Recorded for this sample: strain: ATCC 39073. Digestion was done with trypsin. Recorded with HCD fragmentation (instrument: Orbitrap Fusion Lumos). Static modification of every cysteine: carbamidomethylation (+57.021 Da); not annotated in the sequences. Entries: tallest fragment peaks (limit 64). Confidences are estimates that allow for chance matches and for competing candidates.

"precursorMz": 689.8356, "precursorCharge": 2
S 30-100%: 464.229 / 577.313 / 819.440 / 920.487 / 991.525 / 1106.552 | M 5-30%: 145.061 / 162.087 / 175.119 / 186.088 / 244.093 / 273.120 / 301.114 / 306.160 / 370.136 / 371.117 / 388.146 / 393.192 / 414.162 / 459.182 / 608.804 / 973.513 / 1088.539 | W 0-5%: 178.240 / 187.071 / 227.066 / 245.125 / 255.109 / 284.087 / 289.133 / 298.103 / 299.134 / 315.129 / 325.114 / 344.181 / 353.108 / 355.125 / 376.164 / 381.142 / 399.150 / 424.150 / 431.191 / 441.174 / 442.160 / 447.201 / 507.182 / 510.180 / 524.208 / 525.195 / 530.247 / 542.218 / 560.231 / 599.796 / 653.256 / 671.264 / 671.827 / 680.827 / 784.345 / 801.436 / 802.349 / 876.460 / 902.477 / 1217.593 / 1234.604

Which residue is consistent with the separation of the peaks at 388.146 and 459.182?
For a gap of 71.036, the match is alanine (A), with residue mass 71.037.

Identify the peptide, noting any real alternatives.
SGQDATELIASMR (99%)

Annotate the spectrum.
145.061 b2; 175.119 y1; 186.088 internal-GQ; 187.071 internal-DA; 244.093 internal-QD; 245.125 a3; 255.109 b3-H2O; 273.120 b3; 289.133 y2-NH3; 301.114 internal-GQD; 306.160 y2; 315.129 internal-QDA; 344.181 internal-TEL; 370.136 b4-H2O; 371.117 b4-NH3; 376.164 y3-NH3; 388.146 b4; 393.192 y3; 431.191 a5; 441.174 b5-H2O; 442.160 b5-NH3; 447.201 y4-NH3; 459.182 b5; 464.229 y4; 542.218 b6-H2O; 560.231 b6; 577.313 y5; 608.804 y11-H2O++; 671.264 b7-H2O; 680.827 precursor-H2O++; 784.345 b8-H2O; 801.436 y7-H2O; 819.440 y7; 902.477 y8-H2O; 920.487 y8; 973.513 y9-H2O; 991.525 y9; 1088.539 y10-H2O; 1106.552 y10; 1217.593 y11-NH3; 1234.604 y11

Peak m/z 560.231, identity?
What appears at m/z 560.231 is b6, namely the first 6 residues (SGQDAT), charge 1+.

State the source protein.
Serine--tRNA ligase (serS, Q2RMH8), residues 64 to 76; it is shared, with other genes numbering 1.

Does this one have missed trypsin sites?
It has none.